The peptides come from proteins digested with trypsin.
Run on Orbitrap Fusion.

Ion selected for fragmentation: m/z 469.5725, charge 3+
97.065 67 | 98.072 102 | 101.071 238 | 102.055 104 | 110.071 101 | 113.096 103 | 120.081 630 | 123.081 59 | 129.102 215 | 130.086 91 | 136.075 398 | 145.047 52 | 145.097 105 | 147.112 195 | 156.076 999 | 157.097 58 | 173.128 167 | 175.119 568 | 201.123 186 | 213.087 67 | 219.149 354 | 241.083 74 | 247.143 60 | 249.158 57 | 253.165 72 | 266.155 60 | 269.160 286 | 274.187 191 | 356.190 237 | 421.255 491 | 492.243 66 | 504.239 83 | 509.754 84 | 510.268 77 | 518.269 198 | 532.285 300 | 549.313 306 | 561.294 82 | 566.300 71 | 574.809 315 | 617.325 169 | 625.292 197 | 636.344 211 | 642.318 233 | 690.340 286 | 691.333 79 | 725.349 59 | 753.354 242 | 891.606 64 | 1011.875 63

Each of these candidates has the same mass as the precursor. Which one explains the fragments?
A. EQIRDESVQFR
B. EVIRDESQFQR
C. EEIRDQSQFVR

EEIRDQSQFVR, choice C.

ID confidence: 99%
What each peak is:
175.119 y1
274.187 y2
421.255 y3
549.313 y4
636.344 y5
518.269 y8^2
574.809 y9^2
532.285 y4-NH3
509.754 y8-NH3^2
566.300 y9-NH3^2
241.083 b2-H2O
510.268 b4-H2O
625.292 b5-H2O
753.354 b6-H2O
102.055 a1
219.149 internal FV-CO
247.143 internal FV
101.071 imm Q
120.081 imm F